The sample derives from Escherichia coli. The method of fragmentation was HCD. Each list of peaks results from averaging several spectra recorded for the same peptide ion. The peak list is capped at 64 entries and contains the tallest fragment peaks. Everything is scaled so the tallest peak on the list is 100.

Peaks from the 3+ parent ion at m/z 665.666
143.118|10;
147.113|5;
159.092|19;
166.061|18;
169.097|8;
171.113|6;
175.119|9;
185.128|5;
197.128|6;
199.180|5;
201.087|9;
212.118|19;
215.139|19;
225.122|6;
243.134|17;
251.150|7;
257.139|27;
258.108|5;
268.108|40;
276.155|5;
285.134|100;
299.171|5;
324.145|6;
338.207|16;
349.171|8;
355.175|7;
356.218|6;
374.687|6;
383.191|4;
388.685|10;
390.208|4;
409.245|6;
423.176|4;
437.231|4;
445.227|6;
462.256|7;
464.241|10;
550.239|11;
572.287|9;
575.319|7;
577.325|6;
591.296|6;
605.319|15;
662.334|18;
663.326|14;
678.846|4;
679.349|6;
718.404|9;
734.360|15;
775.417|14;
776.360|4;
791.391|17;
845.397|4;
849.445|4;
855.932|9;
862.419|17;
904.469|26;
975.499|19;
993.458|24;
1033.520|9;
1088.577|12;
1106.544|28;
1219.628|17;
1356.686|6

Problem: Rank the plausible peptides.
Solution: FHPAWHLLMQALC[Carbamidomethyl]TNR
Probability correct: 99%

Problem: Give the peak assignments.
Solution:
imm W	159.09
int(PA)	169.10
y1	175.12
int(AL)	185.13
int(HL)	251.15
a2	257.14
b2	285.13
int(WH)	324.15
int(PAW)	355.18
b6(2+)	388.69
y3	390.21
int(WHL)	437.23
b7(2+)	445.23
y4	550.24
int(PAWHL)	605.32
y5	663.33
y11(2+)	678.85
y11(2+) 13C	679.35
int(PAWHLL)	718.40
y6	734.36
b6	776.36
y7-17	845.40
y14(2+)	855.93
y7	862.42
y8	993.46
y9	1106.54
y10	1219.63
y11	1356.69

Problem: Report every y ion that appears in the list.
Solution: y1, y3, y4, y5, y6, y7, y8, y9, y10, y11 and y14.